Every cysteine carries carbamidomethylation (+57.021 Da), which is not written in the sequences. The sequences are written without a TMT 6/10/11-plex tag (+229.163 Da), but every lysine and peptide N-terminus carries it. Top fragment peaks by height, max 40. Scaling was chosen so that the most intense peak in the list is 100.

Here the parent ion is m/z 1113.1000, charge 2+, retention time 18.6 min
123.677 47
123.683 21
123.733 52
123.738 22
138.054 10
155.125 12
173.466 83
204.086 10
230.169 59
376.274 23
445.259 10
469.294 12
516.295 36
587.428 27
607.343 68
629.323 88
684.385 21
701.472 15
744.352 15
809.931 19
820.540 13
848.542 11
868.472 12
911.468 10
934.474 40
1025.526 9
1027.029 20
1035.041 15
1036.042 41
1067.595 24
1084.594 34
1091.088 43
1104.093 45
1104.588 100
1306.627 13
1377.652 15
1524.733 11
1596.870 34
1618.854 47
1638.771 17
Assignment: KNFAGQYTIDCAK with a sodium ion in place of a proton (+21.982 Da) (unlocalised)
P(correct): 0.90
Measured neutral mass: 2224.185 Da
Ion assignments: 230.169 -> cleaved tag, 376.274 -> y1, 587.428 -> b1, 607.343 -> y3, 701.472 -> b2, 744.352 -> y4, 809.931 -> b10++, 820.540 -> a3, 848.542 -> b3, 1104.093 -> p-H2O++, 1104.588 -> p-NH3++, 1306.627 -> y9, 1377.652 -> y10, 1524.733 -> y11, 1618.854 -> b10, 1638.771 -> y12

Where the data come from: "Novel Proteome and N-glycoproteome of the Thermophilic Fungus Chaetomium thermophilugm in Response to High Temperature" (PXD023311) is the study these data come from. Biological source: Thermochaetoides thermophila. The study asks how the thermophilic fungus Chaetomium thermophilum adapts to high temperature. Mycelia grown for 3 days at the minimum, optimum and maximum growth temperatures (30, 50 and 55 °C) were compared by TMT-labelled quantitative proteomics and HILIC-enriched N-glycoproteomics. Sample details: strain: CGMCC 3.17990; material: mycelium; medium: CCM medium; time: 3 days growth; temperature: 30, 50 and 55 °C mixed in one TMT set; fraction: 17. The proteins were cleaved with trypsin. Precursors were fragmented using HCD; instrument: Q Exactive Plus.